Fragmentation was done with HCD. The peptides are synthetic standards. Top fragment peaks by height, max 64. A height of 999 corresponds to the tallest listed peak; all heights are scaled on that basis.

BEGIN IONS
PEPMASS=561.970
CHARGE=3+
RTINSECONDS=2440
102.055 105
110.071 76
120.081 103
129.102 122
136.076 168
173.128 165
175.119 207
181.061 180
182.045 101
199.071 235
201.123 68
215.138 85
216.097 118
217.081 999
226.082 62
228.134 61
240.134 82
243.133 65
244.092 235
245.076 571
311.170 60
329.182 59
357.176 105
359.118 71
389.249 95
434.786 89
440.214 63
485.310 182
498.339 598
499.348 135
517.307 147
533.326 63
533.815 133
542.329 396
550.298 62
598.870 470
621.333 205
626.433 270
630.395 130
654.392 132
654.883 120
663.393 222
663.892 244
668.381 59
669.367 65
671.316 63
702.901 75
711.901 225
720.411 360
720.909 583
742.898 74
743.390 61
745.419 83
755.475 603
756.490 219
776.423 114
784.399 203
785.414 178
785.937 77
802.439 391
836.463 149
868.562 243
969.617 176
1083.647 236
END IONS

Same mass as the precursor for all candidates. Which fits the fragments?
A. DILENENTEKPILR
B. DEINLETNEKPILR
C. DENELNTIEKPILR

Candidate C, DENELNTIEKPILR.

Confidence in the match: 99%
Assignments:
102.055,imm(E)
175.119,y1
215.138,int. TI
216.097,int. NT
217.081,a2
226.082,int. EN-H2O
228.134,int. LN
243.133,int. EL
244.092,int. EN
245.076,b2
311.170,int. LNT-H2O
329.182,int. LNT
357.176,int. NEL
359.118,b3
434.786,y7 2+
485.310,y8 2+
498.339,y4
533.326,y9-H2O 2+
533.815,y9-NH3 2+
542.329,y9 2+
598.870,y10 2+
626.433,y5
654.392,y11-H2O 2+
654.883,y11-NH3 2+
663.393,y11 2+
663.892,y11 2+ iso1
711.901,y12-NH3 2+
720.411,y12 2+
720.909,y12 2+ iso1
755.475,y6
776.423,y13-NH3 2+
868.562,y7
969.617,y8
1083.647,y9